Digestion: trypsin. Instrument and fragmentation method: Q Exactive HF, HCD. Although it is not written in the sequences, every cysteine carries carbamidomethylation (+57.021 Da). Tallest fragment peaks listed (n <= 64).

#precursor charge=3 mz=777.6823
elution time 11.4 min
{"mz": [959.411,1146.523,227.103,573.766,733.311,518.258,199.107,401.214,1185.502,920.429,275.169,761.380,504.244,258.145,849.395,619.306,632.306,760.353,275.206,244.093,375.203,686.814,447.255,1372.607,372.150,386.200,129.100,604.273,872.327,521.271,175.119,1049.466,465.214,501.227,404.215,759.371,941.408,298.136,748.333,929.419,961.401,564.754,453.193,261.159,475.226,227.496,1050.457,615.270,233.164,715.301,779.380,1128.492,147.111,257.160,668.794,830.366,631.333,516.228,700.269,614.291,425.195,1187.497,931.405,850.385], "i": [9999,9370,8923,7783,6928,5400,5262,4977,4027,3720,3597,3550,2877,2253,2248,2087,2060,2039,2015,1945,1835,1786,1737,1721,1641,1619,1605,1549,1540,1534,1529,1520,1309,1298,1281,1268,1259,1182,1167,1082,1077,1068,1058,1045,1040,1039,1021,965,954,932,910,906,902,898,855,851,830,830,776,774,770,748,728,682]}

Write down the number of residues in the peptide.
Peptide length = 21 residues.

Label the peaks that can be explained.
b8 959.411; y11 1146.523; int(EP) 227.103; y11++ 573.766; b6 733.311; b2-NH3 199.107; b10 1185.502; y9 920.429; y8 849.395; y6 619.306; y2 275.206; y13++ 686.814; y4 447.255; y13 1372.607; y1-H2O 129.100; b5 604.273; y10 1049.466; b8-H2O 941.408; int(PEA) 298.136; y7 748.333; y11-H2O++ 564.754; int(EPEP) 453.193; b4 475.226; b6-H2O 715.301; y11-H2O 1128.492; y1 147.111; b7 830.366; y10-H2O++ 516.228; y8++ 425.195

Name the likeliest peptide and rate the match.
KSCVEEPEPEPEATEGDGDKK, probability 99%

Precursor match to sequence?
The error is +1.3 ppm relative to the theoretical m/z of 777.6813.

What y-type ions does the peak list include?
y1, y2, y4, y6, y7, y8, y9, y10, y11 and y13.